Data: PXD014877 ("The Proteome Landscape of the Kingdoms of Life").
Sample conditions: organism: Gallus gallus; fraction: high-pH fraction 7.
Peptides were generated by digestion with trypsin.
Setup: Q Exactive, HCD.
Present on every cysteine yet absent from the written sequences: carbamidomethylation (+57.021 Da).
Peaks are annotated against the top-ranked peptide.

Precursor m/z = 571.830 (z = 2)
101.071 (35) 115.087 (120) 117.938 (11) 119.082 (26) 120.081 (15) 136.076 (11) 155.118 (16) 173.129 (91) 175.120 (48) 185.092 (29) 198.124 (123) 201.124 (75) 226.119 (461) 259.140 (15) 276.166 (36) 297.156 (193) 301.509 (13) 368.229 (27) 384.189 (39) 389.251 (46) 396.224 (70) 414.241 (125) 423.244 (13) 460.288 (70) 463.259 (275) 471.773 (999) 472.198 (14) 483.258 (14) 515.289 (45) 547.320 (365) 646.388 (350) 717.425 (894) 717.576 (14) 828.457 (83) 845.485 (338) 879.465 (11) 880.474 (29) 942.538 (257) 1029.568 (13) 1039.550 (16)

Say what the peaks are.
y_1 +R 175.12
y_2 +T 276.17
y_3 +I 389.25
y_4 +A 460.29
y_5 +S 547.32
y_6 +V 646.39
y_7 +A 717.43
y_8 +Q 845.49
y_8++ 423.24
y_9 +P 942.54
y_9++ 471.77
y_10 +S 1029.57
y_10++ 515.29
b_2 +LS 201.12
y_2-NH3 259.14
y_8-NH3 828.46
y_8-H2O++ 414.24
y_9-NH3++ 463.26
a_2 173.13
SP internal 185.09
PQ-CO internal 198.12
PQ internal 226.12
PQA internal 297.16
SPQA internal 384.19
PQAV internal 396.22
PQAVS internal 483.26
immonium Q 101.07

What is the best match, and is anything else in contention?
LSPQAVSAITR
ID confidence: 0.99

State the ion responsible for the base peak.
The annotation at m/z 471.773 is y_9++, which stands for the last 9 residues (PQAVSAITR), charge 2+.

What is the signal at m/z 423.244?
Ion: y_8++. m/z: 423.244. Corresponds to the last 8 residues (QAVSAITR), charge 2+.

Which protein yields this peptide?
Sorcin (SRI, A0A8V0XPG3, Gallus gallus), residues 246 to 256 (not unique: other genes encoding it, 1).

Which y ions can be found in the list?
y1, y2, y3, y4, y5, y6, y7, y8, y9 and y10.